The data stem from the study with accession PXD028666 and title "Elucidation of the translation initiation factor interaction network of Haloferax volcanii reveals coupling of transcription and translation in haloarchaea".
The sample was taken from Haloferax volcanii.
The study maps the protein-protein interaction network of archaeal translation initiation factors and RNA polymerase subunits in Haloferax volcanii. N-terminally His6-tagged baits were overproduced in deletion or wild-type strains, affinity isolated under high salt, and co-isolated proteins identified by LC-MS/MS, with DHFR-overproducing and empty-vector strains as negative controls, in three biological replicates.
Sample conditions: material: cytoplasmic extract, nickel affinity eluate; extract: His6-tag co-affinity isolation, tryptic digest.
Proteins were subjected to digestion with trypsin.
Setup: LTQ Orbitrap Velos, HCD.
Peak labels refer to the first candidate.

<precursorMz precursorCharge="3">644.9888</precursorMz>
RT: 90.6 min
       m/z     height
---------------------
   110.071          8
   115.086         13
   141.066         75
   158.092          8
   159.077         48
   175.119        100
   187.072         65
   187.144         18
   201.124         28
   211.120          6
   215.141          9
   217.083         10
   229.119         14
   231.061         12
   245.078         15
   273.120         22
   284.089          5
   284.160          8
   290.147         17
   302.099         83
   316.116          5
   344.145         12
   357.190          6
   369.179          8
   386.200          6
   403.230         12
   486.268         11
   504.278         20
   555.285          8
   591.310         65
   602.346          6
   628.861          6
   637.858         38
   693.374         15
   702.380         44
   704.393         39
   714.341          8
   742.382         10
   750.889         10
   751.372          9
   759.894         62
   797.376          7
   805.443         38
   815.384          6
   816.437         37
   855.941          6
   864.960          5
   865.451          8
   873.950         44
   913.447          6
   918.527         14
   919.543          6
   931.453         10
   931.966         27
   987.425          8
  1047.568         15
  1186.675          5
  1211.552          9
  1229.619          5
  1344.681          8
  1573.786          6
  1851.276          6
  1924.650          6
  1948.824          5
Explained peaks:
  158.092 y1-NH3
  159.077 a2
  175.119 y1
  187.072 b2
  187.144 int(LT-CO)
  201.124 int(LS)
  215.141 int(LT)
  217.083 int(DE-CO)
  229.119 int(DL)
  231.061 int(DD)
  245.078 int(DE)
  273.120 y2-NH3
  284.089 b3-H2O
  290.147 y2
  302.099 b3
  316.116 int(DEA)
  344.145 int(DDL)
  357.190 int(EAR)
  386.200 y3-NH3
  403.230 y3
  486.268 y4-H2O
  504.278 y4
  591.310 y5
  637.858 y11^2+
  693.374 y12-H2O^2+
  702.380 y12^2+
  704.393 y6
  750.889 y13-H2O^2+
  759.894 y13^2+
  805.443 y7
  816.437 y14^2+
  873.950 y15^2+
  918.527 y8
  1047.568 y9
  1211.552 b11-H2O
Top candidate: ADDLDEARELTLSTIDR
Chance of being right: 0.99
Monoisotopic mass: 1931.9436 Da | Termini: one end was not made by the enzyme | Residues whose order the peaks leave open: A1-D2, A7-R8